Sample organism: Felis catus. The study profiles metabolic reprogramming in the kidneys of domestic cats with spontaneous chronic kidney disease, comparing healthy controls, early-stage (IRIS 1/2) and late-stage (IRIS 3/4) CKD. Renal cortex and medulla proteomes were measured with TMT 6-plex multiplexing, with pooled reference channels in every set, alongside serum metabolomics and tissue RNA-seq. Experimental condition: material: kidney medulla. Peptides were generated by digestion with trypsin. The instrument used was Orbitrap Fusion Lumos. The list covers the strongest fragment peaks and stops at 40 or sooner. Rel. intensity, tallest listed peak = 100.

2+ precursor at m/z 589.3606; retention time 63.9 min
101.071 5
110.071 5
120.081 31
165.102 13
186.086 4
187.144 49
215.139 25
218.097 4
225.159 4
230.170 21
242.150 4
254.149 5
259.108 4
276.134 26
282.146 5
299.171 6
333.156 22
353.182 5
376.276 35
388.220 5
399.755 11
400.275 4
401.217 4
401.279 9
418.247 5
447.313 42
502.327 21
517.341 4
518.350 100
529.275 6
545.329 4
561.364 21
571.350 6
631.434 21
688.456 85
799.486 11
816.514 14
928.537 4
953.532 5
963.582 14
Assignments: 376.276 y1 +K(+229.16) | 447.313 y2 +A | 518.350 y3 +A | 631.434 y4 +I | 688.456 y5 +G | 816.514 y6 +Q | 963.582 y7 +F | 215.139 b2 +TI | 799.486 y6-NH3 | 529.275 b5-H2O | 187.144 a2 | 186.086 int(QG) | 242.150 int(GIA) | 276.134 int(FQ) | 299.171 int(QGI) | 333.156 int(FQG) | 101.071 Imm-Q | 120.081 Imm-F | 230.170 whole tag
Best match: TIFQGIAAK(+229.16) [very strong]
Mods: a TMT 6/10/11-plex tag on K9
Formula: C52[13C]4H93N12[15N]O14
Theoretical neutral mass: 1176.7069 Da
Intensity explained: 78%
Bond coverage: 7 of 8
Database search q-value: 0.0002
Source protein: 6-phosphogluconate dehydrogenase, decarboxylating (PGD, A0ABI8A0Y7)
Measured neutral mass: 1176.707 Da
Order not fixed by the main ion series: T1-I2